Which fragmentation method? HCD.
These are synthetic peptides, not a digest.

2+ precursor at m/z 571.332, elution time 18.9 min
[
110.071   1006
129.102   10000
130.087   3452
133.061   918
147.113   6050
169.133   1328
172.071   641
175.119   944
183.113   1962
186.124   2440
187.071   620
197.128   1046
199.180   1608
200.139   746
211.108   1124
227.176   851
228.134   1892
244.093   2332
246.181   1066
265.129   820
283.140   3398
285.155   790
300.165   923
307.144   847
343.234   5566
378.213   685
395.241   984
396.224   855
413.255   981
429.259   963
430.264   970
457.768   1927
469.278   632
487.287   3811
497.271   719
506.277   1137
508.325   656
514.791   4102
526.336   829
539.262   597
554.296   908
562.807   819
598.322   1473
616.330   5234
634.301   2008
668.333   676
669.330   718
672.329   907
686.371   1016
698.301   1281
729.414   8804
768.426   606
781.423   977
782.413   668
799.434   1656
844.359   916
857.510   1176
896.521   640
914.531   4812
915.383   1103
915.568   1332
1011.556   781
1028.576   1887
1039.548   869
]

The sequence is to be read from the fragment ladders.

The precursor has m/z 571.332 and charge 2+, which gives a neutral mass of 1140.649 Da.

For the y series, read from the C-terminus and start from water plus a proton (19.018):
y1 147.113: +128.095 = K
y2 246.181: +99.068 = V
y3 343.234: +97.053 = P
y4 430.264: +87.030 = S
y5 487.287: +57.023 = G
y6 616.330: +129.043 = E
y7 729.414: +113.084 = L/I
y8 857.510: +128.096 = K
y9 914.531: +57.021 = G
y10 1028.576: +114.045 = N
MH+ exceeds the last y ion by 113.08, corresponding to L/I

Series: b; read from: N-terminus; start: a proton (1.007):
b2 228.134: +227.127 = possibly A + R, or L/I + N, or Q + V (order not shown)
b3 285.155: +57.021 = G
b4 413.255: +128.100 = K
b5 526.336: +113.081 = L/I
b? 799.434: +273.098 = possibly C(+57.02) + L/I, or S + W (order not shown)
End of the b ladder to MH+ - H2O: 324.21 = residues left unassigned

Match: INGKLEGSPVK, calculated mass 1140.650 Da. Caveat: nothing in these steps tells L from I.

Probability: 0.99
Ion assignments:
- 129.102: y1-H2O
- 729.414: y7
- 147.113: y1
- 343.234: y3
- 616.330: y6
- 914.531: y9
- 514.791: y10^2
- 487.287: y5
- 130.087: y1-NH3
- 186.124: GK internal
- 457.768: y9^2
- 228.134: b2
- 1028.576: y10
- 799.434: b8
- 598.322: y6-H2O
- 169.133: PV-CO internal
- 857.510: y8
- 506.277: y10-NH3^2
- 211.108: b2-NH3
- 246.181: y2
- 197.128: PV internal
- 395.241: b4-H2O
- 413.255: b4
- 781.423: b8-H2O
- 430.264: y4
- 429.259: y8^2
- 300.165: NGK internal
- 396.224: b4-NH3
- 526.336: b5
- 285.155: b3
- 1011.556: y10-NH3
- 200.139: a2
- 508.325: b5-H2O
- 172.071: NG internal
- 896.521: y9-H2O
- 469.278: y5-H2O
- 187.071: EG internal